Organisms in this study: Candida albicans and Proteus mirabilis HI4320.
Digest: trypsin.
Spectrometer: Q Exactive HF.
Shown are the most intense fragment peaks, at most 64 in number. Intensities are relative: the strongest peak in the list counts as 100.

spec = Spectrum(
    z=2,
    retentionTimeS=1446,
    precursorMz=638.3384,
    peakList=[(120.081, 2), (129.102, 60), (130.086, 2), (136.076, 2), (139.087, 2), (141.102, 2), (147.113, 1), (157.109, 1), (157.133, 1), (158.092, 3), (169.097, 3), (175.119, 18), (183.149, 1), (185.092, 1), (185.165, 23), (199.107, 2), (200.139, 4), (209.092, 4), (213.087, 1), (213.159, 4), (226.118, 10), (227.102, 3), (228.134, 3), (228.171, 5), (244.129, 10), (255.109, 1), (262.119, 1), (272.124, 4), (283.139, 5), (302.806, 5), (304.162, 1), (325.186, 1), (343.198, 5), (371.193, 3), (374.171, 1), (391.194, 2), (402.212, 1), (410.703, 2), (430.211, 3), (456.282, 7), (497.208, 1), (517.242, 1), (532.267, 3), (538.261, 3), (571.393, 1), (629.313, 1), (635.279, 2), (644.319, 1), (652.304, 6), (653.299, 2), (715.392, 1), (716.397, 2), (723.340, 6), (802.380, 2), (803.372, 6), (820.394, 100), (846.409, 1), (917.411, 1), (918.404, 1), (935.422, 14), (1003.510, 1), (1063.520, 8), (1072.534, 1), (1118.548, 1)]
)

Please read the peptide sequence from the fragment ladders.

Given a precursor m/z of 638.3384 and a charge of 2+, the neutral mass equals 1274.662 Da.

From the C-terminus, the y series, with water plus one proton (19.018) as its origin:
y1 175.119: +156.101 = R
y2 304.162: +129.043 = E
y3 391.194: +87.032 = S
y4 538.261: +147.067 = F
y5 652.304: +114.043 = N
y6 723.340: +71.036 = A
y7 820.394: +97.054 = P
y8 935.422: +115.028 = D
y9 1063.520: +128.098 = K
Spacing between the final y ion and MH+: 212.15 = possibly L/I + V (order not shown)

b-ion ladder, read starting at the N-terminus, from a single proton (1.007):
b2 213.159: +212.152 = possibly L/I + V (order not shown)
b4 456.282: +243.123 = possibly D + K, or R + S (order not shown)

Result: <212.152>KDPANFSER, incomplete where a mass is shown.

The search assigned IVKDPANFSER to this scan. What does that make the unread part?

212.152 = IV (calculated 212.152)
Total: 1274.662 Da calculated, 1274.662 Da from the precursor.

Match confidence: 99%
Matched peaks:
120.081: immonium F
141.102: internal-PA-CO
157.109: y1-H2O
158.092: y1-NH3
169.097: internal-PA
175.119: y1
185.092: internal-DP-CO
185.165: a2
213.087: internal-DP
213.159: b2
228.171: internal-VK
244.129: internal-KD
262.119: internal-NF
283.139: internal-PAN
304.162: y2
343.198: internal-VKD
374.171: y3-NH3
391.194: y3
410.703: y7++
430.211: internal-PANF
456.282: b4
517.242: internal-PANFS
532.267: y9++
538.261: y4
635.279: y5-NH3
652.304: y5
723.340: y6
802.380: y7-H2O
803.372: y7-NH3
820.394: y7
917.411: y8-H2O
918.404: y8-NH3
935.422: y8
1063.520: y9